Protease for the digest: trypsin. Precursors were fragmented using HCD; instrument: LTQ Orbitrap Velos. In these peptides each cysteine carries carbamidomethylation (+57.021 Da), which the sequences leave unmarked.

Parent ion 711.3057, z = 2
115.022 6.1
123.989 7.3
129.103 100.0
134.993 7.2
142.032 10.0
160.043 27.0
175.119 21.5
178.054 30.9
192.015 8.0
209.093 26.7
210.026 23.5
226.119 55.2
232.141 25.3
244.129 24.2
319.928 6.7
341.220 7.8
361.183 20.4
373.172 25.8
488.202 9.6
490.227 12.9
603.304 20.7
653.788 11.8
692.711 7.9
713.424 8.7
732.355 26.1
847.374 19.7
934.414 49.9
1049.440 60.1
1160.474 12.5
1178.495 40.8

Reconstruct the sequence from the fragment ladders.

The precursor's neutral mass is 1420.597 Da, given m/z 711.3057 and charge 2+.

y ladder, read from the C-terminal end, beginning with water plus a proton (19.018):
y1 175.119: +156.101 = R
y2 232.141: +57.022 = G
y3 361.183: +129.042 = E
y4 490.227: +129.044 = E
y5 603.304: +113.077 = L/I
y6 732.355: +129.051 = E
y7 847.374: +115.019 = D
y8 934.414: +87.040 = S
y9 1049.440: +115.026 = D
y10 1178.495: +129.055 = E
From the last y ion to the whole peptide (MH+): 243.11 = a gap that may be D + K, or G + W (this step gives no order)

b series, N-terminal residue first, counted from a proton (1.007):
b2 244.129: +243.122 = a gap that may be D + K, or R + S (this step gives no order)
b3 373.172: +129.043 = E
b4 488.202: +115.030 = D

Sequence with mass gaps: <243.122>EDSDELEEGR. L stands for leucine or isoleucine, which have the same mass.

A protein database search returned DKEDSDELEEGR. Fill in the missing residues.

Gap 243.122 -> DK (243.122)
Its calculated mass is 1420.595 Da, and the precursor gives 1420.597.

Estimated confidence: 99%
Annotated peaks: 175.12 = y_1+; 232.14 = y_2+; 361.18 = y_3+; 490.23 = y_4+; 603.30 = y_5+; 732.36 = y_6+; 847.37 = y_7+; 934.41 = y_8+; 1049.44 = y_9+; 1178.50 = y_10+; 653.79 = y_11++; 244.13 = b_2+; 373.17 = b_3+; 488.20 = b_4+; 1160.47 = y_10-H2O+; 226.12 = b_2-H2O+